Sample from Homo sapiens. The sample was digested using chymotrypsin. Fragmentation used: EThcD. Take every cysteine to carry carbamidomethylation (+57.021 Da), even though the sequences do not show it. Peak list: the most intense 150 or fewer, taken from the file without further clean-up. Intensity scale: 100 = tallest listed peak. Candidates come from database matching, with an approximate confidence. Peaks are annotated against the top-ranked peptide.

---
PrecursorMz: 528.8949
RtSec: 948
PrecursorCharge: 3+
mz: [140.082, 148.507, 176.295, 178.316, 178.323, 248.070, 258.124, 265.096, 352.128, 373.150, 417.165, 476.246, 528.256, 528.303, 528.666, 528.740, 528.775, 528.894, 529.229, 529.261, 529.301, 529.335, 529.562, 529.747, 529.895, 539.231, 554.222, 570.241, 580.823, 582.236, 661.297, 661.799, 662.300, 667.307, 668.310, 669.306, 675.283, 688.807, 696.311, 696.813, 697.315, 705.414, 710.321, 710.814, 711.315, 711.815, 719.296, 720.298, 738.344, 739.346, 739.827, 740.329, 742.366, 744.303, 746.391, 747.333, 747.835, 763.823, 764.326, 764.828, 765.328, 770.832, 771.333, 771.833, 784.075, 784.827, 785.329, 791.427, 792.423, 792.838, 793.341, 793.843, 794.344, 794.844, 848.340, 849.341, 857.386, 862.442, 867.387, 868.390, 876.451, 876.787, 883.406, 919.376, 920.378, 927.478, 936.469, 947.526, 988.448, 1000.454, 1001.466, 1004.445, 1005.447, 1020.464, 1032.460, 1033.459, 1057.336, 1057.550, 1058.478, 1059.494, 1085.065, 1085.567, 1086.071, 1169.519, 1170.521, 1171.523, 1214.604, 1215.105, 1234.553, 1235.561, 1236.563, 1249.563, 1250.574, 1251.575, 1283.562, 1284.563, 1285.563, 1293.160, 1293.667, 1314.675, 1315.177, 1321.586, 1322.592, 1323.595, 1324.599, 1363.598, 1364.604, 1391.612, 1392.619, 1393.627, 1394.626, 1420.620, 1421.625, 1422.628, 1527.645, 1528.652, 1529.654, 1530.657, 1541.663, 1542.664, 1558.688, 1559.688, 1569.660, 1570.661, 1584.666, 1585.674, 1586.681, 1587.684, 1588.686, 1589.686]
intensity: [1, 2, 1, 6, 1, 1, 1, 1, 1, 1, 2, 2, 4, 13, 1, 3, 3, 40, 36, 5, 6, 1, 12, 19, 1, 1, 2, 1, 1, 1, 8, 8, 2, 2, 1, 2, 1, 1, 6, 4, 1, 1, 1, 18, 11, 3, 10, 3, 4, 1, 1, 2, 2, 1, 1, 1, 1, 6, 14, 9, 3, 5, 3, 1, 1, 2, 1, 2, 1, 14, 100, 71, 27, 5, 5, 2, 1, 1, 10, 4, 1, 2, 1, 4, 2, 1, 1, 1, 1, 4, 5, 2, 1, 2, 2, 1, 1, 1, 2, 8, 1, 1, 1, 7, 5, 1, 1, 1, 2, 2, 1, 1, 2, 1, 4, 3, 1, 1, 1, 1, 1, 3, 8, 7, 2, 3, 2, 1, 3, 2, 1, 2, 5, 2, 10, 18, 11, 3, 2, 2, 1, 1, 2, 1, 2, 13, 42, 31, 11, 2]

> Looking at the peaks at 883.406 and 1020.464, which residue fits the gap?
Observed difference: 137.058. Matching residue: histidine (H). Residue mass: 137.059.

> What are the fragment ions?
248.070 = b(2), 265.096 = c(2), 352.128 = c(3), 417.165 = z(3), 528.894 = prec^3, 529.229 = prec^3 13C, 554.222 = z(4), 570.241 = y(4), 582.236 = c(5), 661.297 = z(11)^2, 661.799 = z(11)^2 13C, 662.300 = z(11)^2 13C2, 667.307 = z(5), 668.310 = z(5)+H, 669.306 = y(11)^2, 710.814 = c(12)^2, 711.315 = c(12)^2 13C, 711.815 = c(12)^2 13C2, 719.296 = c(6), 720.298 = c(6) 13C, 738.344 = z(6), 739.346 = z(6) 13C, 792.838 = prec^2, 848.340 = c(7), 849.341 = c(7) 13C, 867.387 = z(7), 868.390 = z(7)+H, 883.406 = y(7), 919.376 = c(8), 920.378 = c(8) 13C, 1004.445 = z(8), 1005.447 = z(8)+H, 1020.464 = y(8), 1032.460 = c(9), 1033.459 = c(9) 13C, 1169.519 = c(10), 1170.521 = c(10) 13C, 1171.523 = c(10) 13C2, 1234.553 = z(10), 1235.561 = z(10)+H, 1236.563 = z(10)+H 13C, 1250.574 = y(10), 1251.575 = y(10) 13C, 1283.562 = c(11), 1284.563 = c(11) 13C, 1285.563 = c(11) 13C2, 1321.586 = z(11), 1322.592 = z(11)+H, 1323.595 = z(11)+H 13C, 1324.599 = z(11)+H 13C2, 1420.620 = c(12), 1584.666 = prec

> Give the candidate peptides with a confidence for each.
SCSVMHEALHNHY - secure

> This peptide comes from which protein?
Immunoglobulin gamma-1 heavy chain (P0DOX5), residues 426 to 438 (other genes whose proteins hold it: 3).